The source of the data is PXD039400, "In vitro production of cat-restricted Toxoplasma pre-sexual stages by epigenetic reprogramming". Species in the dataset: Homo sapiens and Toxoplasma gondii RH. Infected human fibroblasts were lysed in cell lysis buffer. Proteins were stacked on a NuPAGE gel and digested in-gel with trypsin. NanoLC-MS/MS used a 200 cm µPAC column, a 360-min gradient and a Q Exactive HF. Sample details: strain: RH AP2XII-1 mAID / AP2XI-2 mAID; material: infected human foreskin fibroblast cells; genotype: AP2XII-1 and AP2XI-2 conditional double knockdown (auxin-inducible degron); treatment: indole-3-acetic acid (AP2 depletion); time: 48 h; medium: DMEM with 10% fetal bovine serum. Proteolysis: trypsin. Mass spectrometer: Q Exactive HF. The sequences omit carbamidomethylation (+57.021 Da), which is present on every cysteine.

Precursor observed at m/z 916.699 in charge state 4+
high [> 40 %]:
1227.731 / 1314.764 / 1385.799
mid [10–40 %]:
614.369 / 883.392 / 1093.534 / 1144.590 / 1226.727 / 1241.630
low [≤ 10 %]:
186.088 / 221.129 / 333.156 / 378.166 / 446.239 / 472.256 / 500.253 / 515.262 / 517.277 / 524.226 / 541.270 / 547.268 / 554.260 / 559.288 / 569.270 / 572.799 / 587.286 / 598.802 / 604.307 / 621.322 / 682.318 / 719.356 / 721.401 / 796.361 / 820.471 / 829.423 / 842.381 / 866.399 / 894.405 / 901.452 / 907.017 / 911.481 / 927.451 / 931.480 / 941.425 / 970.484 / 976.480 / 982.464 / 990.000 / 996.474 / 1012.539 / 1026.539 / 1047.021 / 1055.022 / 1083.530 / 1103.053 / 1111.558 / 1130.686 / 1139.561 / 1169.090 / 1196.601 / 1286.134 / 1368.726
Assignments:
554.260: y4
682.318: y5
796.361: y6
883.392: y7
996.474: y8
1093.534: y9
547.268: y9(2+)
982.464: y25(3+)
378.166: b3
719.356: b6
901.452: b15(2+)
1026.539: b17(2+)
1055.022: b18(2+)
1111.558: b19(2+)
1169.090: b20(2+)
1286.134: b22(2+)
911.481: b8-H2O
1103.053: b19-NH3(2+)
221.129: a2
Interpretation: TFEVLEPLKDLCNLEHLGLDM(+15.99)SPISNQSEYR - 90%
Modified residues: oxidation on M21 | Calculated mass: 3662.7596 Da | Cleavages seen: 13 of 30 | From protein: Inhibitor-1 of protein phosphatase type 2A (BN1205_019260, B6KDA4) | Position in protein: 129-159 | Organism: Toxoplasma gondii | Residues the ladder does not order: T1-E3, V4-E6, P7-E15, H16-L17, M21-S22, S28-R31
Probable second peptide in the scan: ANFLASPPLVVAYALAGR, charge 2, m/z 915.52; its peaks: b2 186.088, b3 333.156, b4 446.239, b5 517.277, b6 604.307, y7 721.401, y8 820.471, y12 1226.727